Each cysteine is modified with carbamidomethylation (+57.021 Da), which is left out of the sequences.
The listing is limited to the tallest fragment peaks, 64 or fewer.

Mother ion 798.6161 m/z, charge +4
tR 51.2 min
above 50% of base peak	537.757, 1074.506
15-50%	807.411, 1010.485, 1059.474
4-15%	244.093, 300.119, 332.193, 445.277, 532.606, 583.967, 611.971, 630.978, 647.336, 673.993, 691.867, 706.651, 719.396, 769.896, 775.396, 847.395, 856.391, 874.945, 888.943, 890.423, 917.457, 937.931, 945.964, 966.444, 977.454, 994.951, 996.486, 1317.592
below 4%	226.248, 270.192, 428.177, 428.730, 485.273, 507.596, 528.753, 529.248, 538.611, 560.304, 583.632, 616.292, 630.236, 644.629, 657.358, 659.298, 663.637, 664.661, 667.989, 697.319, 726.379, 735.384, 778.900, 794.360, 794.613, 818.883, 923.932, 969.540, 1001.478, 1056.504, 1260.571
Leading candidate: RLPSQHHLSGSLS[+79.9663]SSGYGGEPSDQSDIGGAK
Conf.: 0.60
Alternatives: RLPSQHHLSGS[+79.9663]LSSSGYGGEPSDQSDIGGAK (prob. 0.20); RLPSQHHLS[+79.9663]GSLSSSGYGGEPSDQSDIGGAK (prob. 0.15); RLPSQHHLSGSLSS[+79.9663]SGYGGEPSDQSDIGGAK (prob. 0.05)
Fragment ions under the best match: 244.093 = int. DQ, 270.192 = b2, 300.119 = int. PSD, 332.193 = y4, 428.177 = int. PSDQ, 428.730 = b7²⁺, 445.277 = y5, 485.273 = b8²⁺, 528.753 = y11-H2O²⁺, 529.248 = y11-NH3²⁺, 537.757 = y11²⁺, 560.304 = y6, 630.236 = int. PSDQSD, 644.629 = b18³⁺, 647.336 = y7, 657.358 = b12²⁺, 659.298 = y14²⁺, 663.637 = b19³⁺, 691.867 = b13-H3PO4²⁺, 706.651 = b20³⁺, 719.396 = b6, 735.384 = b14-H3PO4²⁺, 775.396 = y8, 778.900 = b15-H3PO4²⁺, 794.360 = precursor-NH3⁴⁺, 794.613 = precursor-NH3⁴⁺+i, 807.411 = b16-H3PO4²⁺, 818.883 = b15-H2O²⁺, 847.395 = b16-H2O²⁺, 888.943 = b17-H3PO4²⁺, 890.423 = y9, 917.457 = b18-H3PO4²⁺, 937.931 = b17²⁺, 945.964 = b19-H3PO4²⁺, 966.444 = b18²⁺, 969.540 = b8, 977.454 = y10, 994.951 = b19²⁺, 1010.485 = b20-H3PO4²⁺, 1056.504 = y11-H2O, 1059.474 = b20²⁺, 1074.506 = y11, 1260.571 = y13, 1317.592 = y14

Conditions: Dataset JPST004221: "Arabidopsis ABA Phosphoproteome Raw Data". The material is from Arabidopsis thaliana. The sample: strain: Col-0; genotype: wild type; material: shoot; treatment: abscisic acid (ABA); dose: 50 µM; time: 90 min; extract: phosphopeptide enrichment (HAMMOC). Protease for the digest: trypsin. The peptide ions were fragmented by HCD; the mass spectrometer was Q Exactive.